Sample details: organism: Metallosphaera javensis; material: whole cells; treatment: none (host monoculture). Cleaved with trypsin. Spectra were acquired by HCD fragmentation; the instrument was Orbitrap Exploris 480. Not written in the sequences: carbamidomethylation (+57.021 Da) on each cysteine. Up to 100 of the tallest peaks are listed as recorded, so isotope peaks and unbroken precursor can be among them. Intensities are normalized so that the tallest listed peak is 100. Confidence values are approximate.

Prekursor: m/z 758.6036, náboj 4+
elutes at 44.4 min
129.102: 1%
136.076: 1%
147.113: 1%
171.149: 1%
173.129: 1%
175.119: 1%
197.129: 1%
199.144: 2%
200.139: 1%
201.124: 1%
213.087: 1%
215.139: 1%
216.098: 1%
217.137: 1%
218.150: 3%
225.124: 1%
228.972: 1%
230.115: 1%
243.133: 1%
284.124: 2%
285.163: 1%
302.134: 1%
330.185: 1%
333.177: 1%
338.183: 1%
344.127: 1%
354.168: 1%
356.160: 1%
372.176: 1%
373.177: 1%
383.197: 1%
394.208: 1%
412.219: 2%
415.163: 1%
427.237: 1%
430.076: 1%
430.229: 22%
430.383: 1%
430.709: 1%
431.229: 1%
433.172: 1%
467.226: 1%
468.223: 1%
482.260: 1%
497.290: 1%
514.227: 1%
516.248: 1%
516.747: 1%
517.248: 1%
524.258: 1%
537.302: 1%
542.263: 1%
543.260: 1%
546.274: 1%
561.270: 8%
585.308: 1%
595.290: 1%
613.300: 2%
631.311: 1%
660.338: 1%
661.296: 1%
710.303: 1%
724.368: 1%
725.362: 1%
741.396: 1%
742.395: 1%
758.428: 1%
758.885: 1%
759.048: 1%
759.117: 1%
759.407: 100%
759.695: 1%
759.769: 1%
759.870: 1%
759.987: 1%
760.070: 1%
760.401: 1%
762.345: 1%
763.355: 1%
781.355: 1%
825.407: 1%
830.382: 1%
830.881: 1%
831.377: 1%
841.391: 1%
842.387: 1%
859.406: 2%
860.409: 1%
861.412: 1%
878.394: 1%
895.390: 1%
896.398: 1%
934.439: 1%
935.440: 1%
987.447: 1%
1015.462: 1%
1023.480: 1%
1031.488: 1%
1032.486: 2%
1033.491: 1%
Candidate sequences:
1. SLHENEANKW(+15.99)YGVDLNTGQPTDNWAR, probability 0.25
2. SLH(+15.99)ENEANKWYGVDLNTGQPTDNWAR, probability 0.05
3. anything else, probability 0.70
Matched peaks (first sequence):
175.119 y1
546.274 y4
661.296 y5
762.345 y6
859.406 y7
987.447 y8
201.124 b2
338.183 b3
467.226 b4
710.303 b6
781.355 b7
895.390 b8
1023.480 b9
830.382 b14++
841.391 y7-H2O
514.227 y9-NH3++
878.394 b15-NH3++
935.440 b16-NH3++
173.129 a2
136.076 imm(Y)
763.355 y6 M+1
830.881 b14++ M+1
831.377 b14++ M+2
842.387 y7-H2O M+1
860.409 y7 M+1
861.412 y7 M+2
896.398 b8 M+1